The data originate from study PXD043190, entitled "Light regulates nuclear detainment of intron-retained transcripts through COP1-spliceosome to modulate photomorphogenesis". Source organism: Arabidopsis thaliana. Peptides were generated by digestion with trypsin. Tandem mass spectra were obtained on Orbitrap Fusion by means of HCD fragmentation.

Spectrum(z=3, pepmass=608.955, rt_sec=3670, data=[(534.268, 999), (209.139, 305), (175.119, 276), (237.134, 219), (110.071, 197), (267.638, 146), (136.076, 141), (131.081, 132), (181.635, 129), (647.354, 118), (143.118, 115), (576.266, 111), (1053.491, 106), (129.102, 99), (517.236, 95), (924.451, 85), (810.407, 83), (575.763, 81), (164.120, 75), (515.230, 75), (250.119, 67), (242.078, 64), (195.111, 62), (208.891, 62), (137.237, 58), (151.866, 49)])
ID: HVYDKEENYIPFDR
Conf.: 0.99
PTMs: none
Calculated mass: 1823.8479 Da
Organism: Arabidopsis thaliana
Order taken from the database: H1-V2, Y3-D4, K5-E6, P11-D13
Annotated peaks: immonium H (110.07), immonium Y (136.08), y1+ (175.12), a2+ (209.14), b2+ (237.13), y4++ (267.64), b4+ (515.23), y4-NH3+ (517.24), y4+ (534.27), y5+ (647.35), y6+ (810.41), y7+ (924.45), y8+ (1053.49)